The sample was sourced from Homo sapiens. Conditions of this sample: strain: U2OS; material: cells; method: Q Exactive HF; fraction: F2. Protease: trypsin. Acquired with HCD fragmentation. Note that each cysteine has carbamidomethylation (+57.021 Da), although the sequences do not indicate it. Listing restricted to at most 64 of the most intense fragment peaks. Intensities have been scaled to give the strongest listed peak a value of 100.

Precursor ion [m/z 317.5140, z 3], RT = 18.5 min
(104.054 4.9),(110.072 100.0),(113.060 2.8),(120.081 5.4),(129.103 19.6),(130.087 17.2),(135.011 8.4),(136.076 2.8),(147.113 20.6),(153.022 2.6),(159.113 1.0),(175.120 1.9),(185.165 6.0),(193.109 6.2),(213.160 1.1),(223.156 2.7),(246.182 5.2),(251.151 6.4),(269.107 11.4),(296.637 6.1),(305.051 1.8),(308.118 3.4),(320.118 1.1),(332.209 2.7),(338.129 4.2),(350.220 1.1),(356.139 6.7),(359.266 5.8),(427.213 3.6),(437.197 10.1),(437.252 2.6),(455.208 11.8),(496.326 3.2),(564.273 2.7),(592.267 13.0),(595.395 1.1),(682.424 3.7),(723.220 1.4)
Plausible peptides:
  HMSVHLVK	99%
Precursor error: +3.6 ppm; Share of listed intensity explained: 87%; Bond coverage: 6 of 7; Protein match: Zinc finger protein 317 (ZNF317, Q96PQ6); Protein positions: 492-499; Species: Homo sapiens; Measured neutral mass: 949.520 Da
Interpreted peaks: [(104.05, "imm. M"), (110.07, "imm. H"), (129.10, "y1-H2O"), (130.09, "y1-NH3"), (147.11, "y1"), (185.17, "internal LV-CO"), (213.16, "internal LV"), (223.16, "internal HL-CO"), (246.18, "y2"), (251.15, "internal HL"), (269.11, "b2"), (296.64, "b5 2+"), (338.13, "b3-H2O"), (350.22, "internal VHL"), (356.14, "b3"), (359.27, "y3"), (427.21, "a4"), (437.20, "b4-H2O"), (437.25, "internal SVHL"), (455.21, "b4"), (496.33, "y4"), (564.27, "a5"), (592.27, "b5"), (595.40, "y5"), (682.42, "y6")]